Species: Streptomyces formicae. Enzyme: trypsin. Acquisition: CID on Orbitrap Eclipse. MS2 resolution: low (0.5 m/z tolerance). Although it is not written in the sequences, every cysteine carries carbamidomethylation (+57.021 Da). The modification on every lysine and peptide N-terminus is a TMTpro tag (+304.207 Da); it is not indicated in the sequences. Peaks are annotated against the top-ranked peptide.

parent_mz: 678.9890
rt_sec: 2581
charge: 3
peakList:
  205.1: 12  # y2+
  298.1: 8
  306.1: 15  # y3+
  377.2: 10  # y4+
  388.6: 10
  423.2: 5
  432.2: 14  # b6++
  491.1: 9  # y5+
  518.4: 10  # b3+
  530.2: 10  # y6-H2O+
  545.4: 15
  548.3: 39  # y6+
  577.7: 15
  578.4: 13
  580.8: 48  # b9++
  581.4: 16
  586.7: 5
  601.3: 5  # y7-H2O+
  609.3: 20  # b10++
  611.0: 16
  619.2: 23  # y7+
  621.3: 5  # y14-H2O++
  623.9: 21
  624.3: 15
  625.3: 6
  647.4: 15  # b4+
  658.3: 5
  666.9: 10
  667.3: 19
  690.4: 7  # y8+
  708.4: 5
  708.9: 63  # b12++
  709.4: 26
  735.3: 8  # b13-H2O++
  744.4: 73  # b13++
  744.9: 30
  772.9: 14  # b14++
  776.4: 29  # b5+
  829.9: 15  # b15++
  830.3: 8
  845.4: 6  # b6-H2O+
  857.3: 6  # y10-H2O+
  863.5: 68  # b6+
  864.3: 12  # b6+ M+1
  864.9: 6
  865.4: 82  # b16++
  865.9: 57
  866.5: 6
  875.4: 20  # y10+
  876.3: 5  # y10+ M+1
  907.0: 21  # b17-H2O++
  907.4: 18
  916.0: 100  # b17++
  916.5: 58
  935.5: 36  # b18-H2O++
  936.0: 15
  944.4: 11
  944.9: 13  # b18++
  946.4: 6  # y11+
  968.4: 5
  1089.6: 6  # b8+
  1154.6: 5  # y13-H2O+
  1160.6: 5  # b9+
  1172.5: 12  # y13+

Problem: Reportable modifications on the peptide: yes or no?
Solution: None.

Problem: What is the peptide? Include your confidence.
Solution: AAAEESPEAGQAAGNATGE - 99%

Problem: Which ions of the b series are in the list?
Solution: b3, b4, b5, b6, b8, b9, b10, b12, b13, b14, b15, b16, b17 and b18.